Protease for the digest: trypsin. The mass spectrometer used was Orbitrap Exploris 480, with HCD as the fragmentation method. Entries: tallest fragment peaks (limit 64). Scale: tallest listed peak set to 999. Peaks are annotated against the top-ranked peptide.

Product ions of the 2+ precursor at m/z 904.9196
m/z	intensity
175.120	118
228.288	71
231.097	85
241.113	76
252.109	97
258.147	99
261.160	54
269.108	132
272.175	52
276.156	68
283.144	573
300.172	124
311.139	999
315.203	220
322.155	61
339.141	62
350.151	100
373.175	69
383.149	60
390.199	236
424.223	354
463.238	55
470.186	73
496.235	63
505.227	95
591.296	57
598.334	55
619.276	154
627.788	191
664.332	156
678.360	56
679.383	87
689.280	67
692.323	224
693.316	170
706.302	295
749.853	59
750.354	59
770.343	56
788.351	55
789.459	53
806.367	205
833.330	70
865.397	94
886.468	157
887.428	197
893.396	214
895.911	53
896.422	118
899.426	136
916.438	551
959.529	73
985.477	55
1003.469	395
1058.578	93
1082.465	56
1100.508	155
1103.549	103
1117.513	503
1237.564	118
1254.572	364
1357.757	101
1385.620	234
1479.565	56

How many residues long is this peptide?
It has 15 residues.

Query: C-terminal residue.
Residue: lysine (K).

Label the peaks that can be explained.
276.156 = y2; 390.199 = y3; 505.227 = y4; 619.276 = y5; 706.302 = y6; 916.438 = y8; 1003.469 = y9; 1117.513 = y10; 1254.572 = y11; 627.788 = y11 2+; 1385.620 = y12; 693.316 = y12 2+; 749.853 = y13 2+; 311.139 = b2; 424.223 = b3; 692.323 = b5; 806.367 = b6; 893.396 = b7; 258.147 = y2-H2O; 373.175 = y3-NH3; 689.280 = y6-NH3; 788.351 = b6-H2O; 283.144 = a2; 664.332 = a5; 895.911 = p-H2O 2+; 241.113 = internal MH-CO; 252.109 = internal HN; 261.160 = internal FI; 269.108 = internal MH; 339.141 = internal HNS; 383.149 = internal MHN; 496.235 = internal IMHN; 750.354 = y13 2+ isotope

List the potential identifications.
YFIMHNSPLSNDNEK
How sure: 0.99

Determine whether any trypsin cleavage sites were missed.
No missed cleavages.

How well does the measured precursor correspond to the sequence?
Compared with the calculated m/z (904.9172), the error amounts to +2.6 ppm.